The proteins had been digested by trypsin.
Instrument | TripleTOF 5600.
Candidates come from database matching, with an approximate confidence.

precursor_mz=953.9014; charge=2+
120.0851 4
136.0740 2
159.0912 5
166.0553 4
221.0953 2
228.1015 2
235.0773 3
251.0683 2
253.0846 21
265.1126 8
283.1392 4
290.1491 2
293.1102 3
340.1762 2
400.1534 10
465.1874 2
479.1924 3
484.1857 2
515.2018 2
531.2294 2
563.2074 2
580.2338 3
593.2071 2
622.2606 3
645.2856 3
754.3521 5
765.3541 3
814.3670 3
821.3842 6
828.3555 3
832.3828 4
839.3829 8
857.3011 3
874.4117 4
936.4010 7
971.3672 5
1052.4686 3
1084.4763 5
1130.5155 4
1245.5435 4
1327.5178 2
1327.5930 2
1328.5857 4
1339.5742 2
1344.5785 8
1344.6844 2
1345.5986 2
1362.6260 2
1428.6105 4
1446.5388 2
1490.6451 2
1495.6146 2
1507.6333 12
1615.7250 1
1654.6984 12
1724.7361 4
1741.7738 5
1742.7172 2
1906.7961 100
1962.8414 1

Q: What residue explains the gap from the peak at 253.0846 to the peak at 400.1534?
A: Delta = 147.0688; match: phenylalanine (F) (residue mass 147.0684).

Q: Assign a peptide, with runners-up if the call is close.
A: YEWTGGEIGHDVYFSM[Oxidation]
Posterior probability: 99%

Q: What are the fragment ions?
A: 166.0553 = y1, 253.0846 = y2, 400.1534 = y3, 563.2074 = y4, 1084.4763 = y9, 1428.6105 = y13, 293.1102 = b2, 479.1924 = b3, 580.2338 = b4, 936.4010 = b8, 1344.5785 = b12, 1507.6333 = b13, 1654.6984 = b14, 1741.7738 = b15, 235.0773 = y2-H2O, 1906.7961 = parent, 136.0740 = imm Y, 159.0912 = imm W

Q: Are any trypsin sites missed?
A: Count: 0.

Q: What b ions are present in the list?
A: b2, b3, b4, b8, b12, b13, b14 and b15.

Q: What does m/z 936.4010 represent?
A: m/z 936.4010 = b8; the first 8 residues (YEWTGGEI), charge 1+.